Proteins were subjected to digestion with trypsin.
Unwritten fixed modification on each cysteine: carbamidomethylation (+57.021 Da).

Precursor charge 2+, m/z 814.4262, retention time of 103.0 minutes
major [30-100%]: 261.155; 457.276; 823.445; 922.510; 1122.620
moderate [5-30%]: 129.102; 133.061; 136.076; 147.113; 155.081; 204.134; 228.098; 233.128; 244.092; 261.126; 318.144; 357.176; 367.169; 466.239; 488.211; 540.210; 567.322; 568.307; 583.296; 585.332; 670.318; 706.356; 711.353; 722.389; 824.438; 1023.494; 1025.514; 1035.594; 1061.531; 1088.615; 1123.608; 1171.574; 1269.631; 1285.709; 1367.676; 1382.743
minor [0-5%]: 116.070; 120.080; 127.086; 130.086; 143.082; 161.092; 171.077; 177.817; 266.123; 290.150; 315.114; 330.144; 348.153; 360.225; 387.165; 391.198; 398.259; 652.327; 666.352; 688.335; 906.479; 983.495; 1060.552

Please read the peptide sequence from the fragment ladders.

Since the precursor at m/z 814.4262 has charge 2+, its neutral mass is 1626.838 Da.

y ions in order from the C-terminus, measured from water plus a proton (19.018):
y1 147.113: +128.095 = K
y2 204.134: +57.021 = G
y3 261.155: +57.021 = G
y4 360.225: +99.070 = V
y5 457.276: +97.051 = P
y6 585.332: +128.056 = Q
y7 722.389: +137.057 = H
y8 823.445: +101.056 = T
y9 922.510: +99.065 = V
y10 1035.594: +113.084 = L/I
y11 1122.620: +87.026 = S
y13 1382.743: +260.123 = a gap that may be L/I + M(+15.99), or P + Y (this step gives no order)
What is left from the last y ion to MH+: 245.10 = a gap that may be M + N (this step gives no order)

What the steps support is [245.10][260.123]SLVTHQPVGGK; they leave the rest open. Leu and Ile weigh the same, so both are written L.

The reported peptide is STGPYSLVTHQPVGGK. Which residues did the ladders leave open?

- STG: calculated 245.101, observed 245.10
- PY: calculated 260.116, observed 260.123
Peptide mass: 1626.837 Da (calculated).

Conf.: 0.99
Peak annotations: y5 457.276; y3 261.155; y9 922.510; y8 823.445; y11 1122.620; y10 1035.594; y7 722.389; internal PY-CO 233.128; y6-NH3 568.307; b11 1171.574; internal GP 155.081; y6 585.332; internal VTHQ 466.239; y1-H2O 129.102; y1 147.113; y2 204.134; y13 1382.743; internal THQ 367.169; b3-H2O 228.098; immonium Y 136.076; b5-H2O 488.211; internal GPY 318.144; internal PY 261.126; internal HQ 266.123; internal GP-CO 127.086; y1-NH3 130.086; b7-H2O 688.335; internal PYS 348.153; y4 360.225; a2 161.092; b2-H2O 171.077; internal PYS-H2O 330.144